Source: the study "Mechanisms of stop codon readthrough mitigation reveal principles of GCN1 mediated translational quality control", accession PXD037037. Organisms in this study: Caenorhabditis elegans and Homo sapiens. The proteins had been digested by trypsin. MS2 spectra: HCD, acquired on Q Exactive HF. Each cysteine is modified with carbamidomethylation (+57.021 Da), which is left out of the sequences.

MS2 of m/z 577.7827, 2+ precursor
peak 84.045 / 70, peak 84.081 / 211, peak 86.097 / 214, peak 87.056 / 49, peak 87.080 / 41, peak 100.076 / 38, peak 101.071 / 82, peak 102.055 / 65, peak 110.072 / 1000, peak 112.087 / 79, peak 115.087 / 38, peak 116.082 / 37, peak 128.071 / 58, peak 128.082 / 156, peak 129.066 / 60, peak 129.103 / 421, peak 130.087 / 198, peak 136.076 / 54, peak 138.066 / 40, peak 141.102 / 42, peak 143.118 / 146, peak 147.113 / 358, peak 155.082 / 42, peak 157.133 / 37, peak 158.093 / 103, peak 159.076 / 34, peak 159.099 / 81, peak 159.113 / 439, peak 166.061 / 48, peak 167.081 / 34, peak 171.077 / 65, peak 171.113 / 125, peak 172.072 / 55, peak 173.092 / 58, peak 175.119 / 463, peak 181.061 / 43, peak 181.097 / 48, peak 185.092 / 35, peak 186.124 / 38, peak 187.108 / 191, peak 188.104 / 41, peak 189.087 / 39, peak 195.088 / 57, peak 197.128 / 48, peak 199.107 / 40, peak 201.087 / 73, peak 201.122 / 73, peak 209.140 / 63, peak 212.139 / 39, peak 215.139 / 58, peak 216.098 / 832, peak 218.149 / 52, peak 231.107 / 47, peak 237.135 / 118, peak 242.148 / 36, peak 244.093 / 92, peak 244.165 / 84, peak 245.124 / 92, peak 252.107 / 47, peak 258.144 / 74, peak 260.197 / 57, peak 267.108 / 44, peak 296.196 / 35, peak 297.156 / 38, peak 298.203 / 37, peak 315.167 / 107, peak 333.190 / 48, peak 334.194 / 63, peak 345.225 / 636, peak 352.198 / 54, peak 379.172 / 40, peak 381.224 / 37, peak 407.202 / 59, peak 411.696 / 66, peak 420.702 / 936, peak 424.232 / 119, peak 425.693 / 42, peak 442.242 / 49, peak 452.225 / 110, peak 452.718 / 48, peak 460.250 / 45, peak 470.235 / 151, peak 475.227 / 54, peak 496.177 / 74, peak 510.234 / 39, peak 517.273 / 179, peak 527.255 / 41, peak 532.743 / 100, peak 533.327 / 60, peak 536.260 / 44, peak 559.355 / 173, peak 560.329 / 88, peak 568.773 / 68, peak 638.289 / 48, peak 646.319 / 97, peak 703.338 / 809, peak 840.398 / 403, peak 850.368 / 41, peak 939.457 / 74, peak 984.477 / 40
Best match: TNVHGEGN[Deamidated]GIR
Probability correct: 99%
Formula: C46H75N17O18; Calculated mass: 1153.5476 Da; Mass error: +2.8 ppm; Source protein: Protein phosphatase ppm-1.A (ppm-1.A, Q19775); Precursor neutral mass: 1153.551 Da; Residues the ladder does not order: G9-I10
Peaks accounted for: y1 at 175.119; y3 at 345.225; y4 at 460.250; y5 at 517.273; y6 at 646.319; y7 at 703.338; y8 at 840.398; y8++ at 420.702; y9 at 939.457; y9++ at 470.235; y10++ at 527.255; b2 at 216.098; b3 at 315.167; b4 at 452.225; b6 at 638.289; y1-NH3 at 158.093; y4-H2O at 442.242; y8-H2O++ at 411.696; b3-H2O at 297.156; a2 at 188.104; a4 at 424.232; precursor-H2O++ at 568.773; int GI-CO at 143.118; int GI at 171.113; int HG at 195.088; int VH-CO at 209.140; int VH at 237.135; int GEG at 244.093; imm E-H2O at 84.045; imm L/I at 86.097; imm N at 87.056; imm E at 102.055; imm H at 110.072; imm R-NH3 at 112.087